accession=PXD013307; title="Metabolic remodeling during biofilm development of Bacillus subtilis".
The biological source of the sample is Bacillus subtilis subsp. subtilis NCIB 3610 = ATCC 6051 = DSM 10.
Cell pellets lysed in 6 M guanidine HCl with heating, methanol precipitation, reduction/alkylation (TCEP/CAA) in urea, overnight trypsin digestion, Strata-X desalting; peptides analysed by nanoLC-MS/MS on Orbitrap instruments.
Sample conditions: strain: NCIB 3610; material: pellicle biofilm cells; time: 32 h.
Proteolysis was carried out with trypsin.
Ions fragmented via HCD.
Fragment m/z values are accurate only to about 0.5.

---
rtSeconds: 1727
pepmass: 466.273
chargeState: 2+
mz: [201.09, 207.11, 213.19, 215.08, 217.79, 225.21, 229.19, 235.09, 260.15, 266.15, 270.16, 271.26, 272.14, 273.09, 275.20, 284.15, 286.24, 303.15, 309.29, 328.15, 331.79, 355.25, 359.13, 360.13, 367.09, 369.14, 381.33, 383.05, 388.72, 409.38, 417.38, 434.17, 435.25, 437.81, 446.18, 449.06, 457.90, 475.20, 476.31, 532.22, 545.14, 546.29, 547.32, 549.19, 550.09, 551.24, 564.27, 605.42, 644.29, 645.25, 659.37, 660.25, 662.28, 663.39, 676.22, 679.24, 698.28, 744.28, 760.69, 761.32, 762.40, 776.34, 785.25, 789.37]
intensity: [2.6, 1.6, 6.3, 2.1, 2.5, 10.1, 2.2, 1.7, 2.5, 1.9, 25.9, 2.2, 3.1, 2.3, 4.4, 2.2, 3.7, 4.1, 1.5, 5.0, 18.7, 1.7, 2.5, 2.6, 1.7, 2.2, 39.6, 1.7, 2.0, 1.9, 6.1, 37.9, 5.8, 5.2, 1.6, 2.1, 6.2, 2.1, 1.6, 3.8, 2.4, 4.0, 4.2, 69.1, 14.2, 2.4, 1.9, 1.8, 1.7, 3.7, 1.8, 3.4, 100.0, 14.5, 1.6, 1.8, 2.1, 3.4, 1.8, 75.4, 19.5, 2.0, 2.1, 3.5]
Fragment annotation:
y2	303.15
y3	434.17
y4	549.19
y5	662.28
y5(2+)	331.79
y6	761.32
y6(2+)	381.33
b3	270.16
y4-NH3	532.22
y5-NH3	645.25
y3 M+1	435.25
y4 M+1	550.09
y5 M+1	663.39
y6 M+1	762.40
Candidates:
  GIVLDMKR, 0.99
Calculated monoisotopic mass: 930.5321 Da; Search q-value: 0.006; Source protein: Uncharacterized protein YukJ (yukJ, C0SPB1); Residues: 11-18; Species: Bacillus subtilis